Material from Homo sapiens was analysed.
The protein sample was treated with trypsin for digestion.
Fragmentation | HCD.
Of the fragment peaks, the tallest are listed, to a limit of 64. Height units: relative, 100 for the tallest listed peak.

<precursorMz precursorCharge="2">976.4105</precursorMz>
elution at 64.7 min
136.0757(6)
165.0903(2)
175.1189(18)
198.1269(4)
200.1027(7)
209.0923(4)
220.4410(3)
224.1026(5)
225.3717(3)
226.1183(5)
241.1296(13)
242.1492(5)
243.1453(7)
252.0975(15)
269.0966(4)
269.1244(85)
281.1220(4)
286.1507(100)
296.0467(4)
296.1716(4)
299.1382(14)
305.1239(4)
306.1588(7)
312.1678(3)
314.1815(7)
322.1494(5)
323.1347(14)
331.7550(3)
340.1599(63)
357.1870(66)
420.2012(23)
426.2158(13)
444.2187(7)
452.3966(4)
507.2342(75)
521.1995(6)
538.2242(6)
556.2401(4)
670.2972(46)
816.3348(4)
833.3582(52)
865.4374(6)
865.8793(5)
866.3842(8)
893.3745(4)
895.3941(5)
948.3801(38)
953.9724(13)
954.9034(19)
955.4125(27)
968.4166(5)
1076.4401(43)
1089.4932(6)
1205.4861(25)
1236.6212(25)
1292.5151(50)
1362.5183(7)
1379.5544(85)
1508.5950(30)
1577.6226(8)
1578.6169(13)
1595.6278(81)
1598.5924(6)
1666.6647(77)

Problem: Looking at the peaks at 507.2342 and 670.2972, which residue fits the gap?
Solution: Spacing 163.0630 -> tyrosine (Y), residue mass 163.0633.

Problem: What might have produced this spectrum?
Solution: (carb)-NKASESSEQDYYSNMR
Confidence: very high, 99%

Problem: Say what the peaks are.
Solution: 136.0757 immonium Y, 175.1189 y1, 269.1244 b2-NH3, 286.1507 b2, 306.1588 y2, 340.1599 b3-NH3, 357.1870 b3, 420.2012 y3, 444.2187 b4, 507.2342 y4, 556.2401 b5-NH3, 670.2972 y5, 816.3348 y6-NH3, 833.3582 y6, 948.3801 y7, 1076.4401 y8, 1205.4861 y9, 1292.5151 y10, 1362.5183 y11-NH3, 1379.5544 y11, 1508.5950 y12, 1577.6226 y13-H2O, 1578.6169 y13-H2O+i, 1595.6278 y13, 1666.6647 y14

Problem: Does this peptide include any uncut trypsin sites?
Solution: The sequence shows 1: after K2.

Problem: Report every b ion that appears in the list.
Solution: b2, b3 and b4.

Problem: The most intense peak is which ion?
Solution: m/z: 286.1507 | Ion: b2 | Description: the first 2 residues (NK), charge 1+